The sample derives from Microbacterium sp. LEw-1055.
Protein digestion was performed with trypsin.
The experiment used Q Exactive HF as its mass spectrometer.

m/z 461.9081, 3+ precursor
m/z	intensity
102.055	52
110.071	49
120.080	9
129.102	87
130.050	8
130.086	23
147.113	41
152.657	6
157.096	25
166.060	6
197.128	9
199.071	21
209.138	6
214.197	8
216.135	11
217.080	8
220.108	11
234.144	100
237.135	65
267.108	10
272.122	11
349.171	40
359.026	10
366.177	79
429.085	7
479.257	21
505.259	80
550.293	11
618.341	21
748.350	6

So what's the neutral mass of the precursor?
From (m/z − 1.00728) × 3 we get 1382.702 Da.

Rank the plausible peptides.
  VHEIASELGVDSK	very strong, 99%

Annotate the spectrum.
immonium E 102.055, immonium H 110.071, y1-H2O 129.102, y1-NH3 130.086, y1 147.113, internal GV 157.096, internal SE-H2O 199.071, a2 209.138, y2-H2O 216.135, internal SE 217.080, y2 234.144, b2 237.135, internal HE 267.108, internal GVD 272.122, y3 349.171, b3 366.177, b4 479.257, y5 505.259, b5 550.293, y6 618.341, b7-H2O 748.350

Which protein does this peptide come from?
Translation initiation factor IF-2 (infB, A0A4Y3QHI4, Microbacterium testaceum), residues 6 to 18.

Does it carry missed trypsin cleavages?
Count: 0.

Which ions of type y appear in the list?
y1, y2, y3, y5 and y6.